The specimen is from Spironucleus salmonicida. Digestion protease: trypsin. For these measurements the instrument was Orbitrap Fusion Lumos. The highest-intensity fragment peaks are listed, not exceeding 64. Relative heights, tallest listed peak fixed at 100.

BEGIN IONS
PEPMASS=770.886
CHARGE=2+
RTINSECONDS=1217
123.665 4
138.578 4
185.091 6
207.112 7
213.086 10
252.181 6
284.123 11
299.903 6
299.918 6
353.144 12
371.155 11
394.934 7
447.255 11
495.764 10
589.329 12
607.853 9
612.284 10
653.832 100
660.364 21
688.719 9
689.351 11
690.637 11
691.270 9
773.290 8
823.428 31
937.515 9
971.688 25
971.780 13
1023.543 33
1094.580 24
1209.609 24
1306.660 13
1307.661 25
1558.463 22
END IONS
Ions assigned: [(447.255, "y4"), (589.329, "y6"), (660.364, "y7"), (823.428, "y8"), (1023.543, "y10"), (1094.580, "y11"), (1209.609, "y12"), (1306.660, "y13"), (653.832, "y13++"), (689.351, "y14++"), (207.112, "a2"), (185.091, "int PD-CO"), (213.086, "int PD"), (284.123, "int APD"), (371.155, "int PDAS")]
Likeliest peptide: YAPDASIYAAAGKDK
Probability: 0.99
Other possibilities: -
Chemical formula: C69H105N17O23 | Intensity explained: 61% | Backbone bonds with an ion: 9 of 14 | Source protein: WD domain, G-beta repeat-containing protein (SS50377_15792, V6LIJ3) | Position in protein: 107-121 | Measured neutral mass: 1539.757 Da | Residues whose order the peaks leave open: S6-I7, G12-K15